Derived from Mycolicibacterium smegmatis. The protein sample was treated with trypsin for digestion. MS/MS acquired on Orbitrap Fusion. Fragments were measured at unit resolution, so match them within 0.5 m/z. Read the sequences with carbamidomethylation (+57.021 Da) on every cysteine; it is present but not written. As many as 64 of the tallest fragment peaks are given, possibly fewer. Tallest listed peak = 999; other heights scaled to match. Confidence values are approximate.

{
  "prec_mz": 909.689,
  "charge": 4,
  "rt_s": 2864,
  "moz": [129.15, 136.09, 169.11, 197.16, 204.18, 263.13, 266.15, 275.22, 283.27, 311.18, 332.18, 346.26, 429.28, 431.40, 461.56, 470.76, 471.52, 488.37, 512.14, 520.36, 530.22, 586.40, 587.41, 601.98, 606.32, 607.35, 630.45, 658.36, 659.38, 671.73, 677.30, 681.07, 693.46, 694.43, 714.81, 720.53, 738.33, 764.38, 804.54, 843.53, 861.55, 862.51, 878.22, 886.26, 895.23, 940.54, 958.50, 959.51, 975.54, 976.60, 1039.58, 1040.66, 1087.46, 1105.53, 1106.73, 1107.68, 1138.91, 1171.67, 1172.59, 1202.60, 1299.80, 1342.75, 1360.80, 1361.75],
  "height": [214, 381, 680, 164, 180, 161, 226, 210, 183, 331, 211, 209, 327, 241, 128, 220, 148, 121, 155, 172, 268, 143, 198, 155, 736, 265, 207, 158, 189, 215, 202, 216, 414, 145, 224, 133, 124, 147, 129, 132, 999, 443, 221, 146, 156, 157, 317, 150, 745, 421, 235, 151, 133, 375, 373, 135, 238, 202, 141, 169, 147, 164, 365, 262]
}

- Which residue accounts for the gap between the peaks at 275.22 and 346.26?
  Between the peaks lies a gap of 71.04, matching alanine (A), for which the residue mass is 71.04.

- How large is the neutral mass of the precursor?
  Using (m/z − 1.00728) × 4, the mass is 3634.727 Da.

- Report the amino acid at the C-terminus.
  K = lysine.

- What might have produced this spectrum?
  KVVHTSSGGSVYGTPPAYPTSEDM[Oxidation]PVNPASPYAAGK
Confidence in the match: 0.99
Alternative assignments: none

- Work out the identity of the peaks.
  204.18  y2+
275.22  y3+
346.26  y4+
606.32  y6+
693.46  y7+
764.38  y8+
861.55  y9+
431.40  y9++
975.54  y10+
488.37  y10++
1171.67  y12+
586.40  y12++
283.27  b5++
940.54  b10+
470.76  b10++
1039.58  b11+
520.36  b11++
1202.60  b12+
601.98  b12++
630.45  b13++
1360.80  b14+
681.07  b14++
895.23  b18++
129.15  y1-H2O+
843.53  y9-H2O+
1342.75  b14-H2O+
886.26  b18-H2O++
958.50  b28+++ or y10-NH3+
136.09  imm Y
607.35  y6+ isotope
694.43  y7+ isotope
862.51  y9+ isotope
976.60  y10+ isotope
1040.66  b11+ isotope
1172.59  y12+ isotope
1361.75  b14+ isotope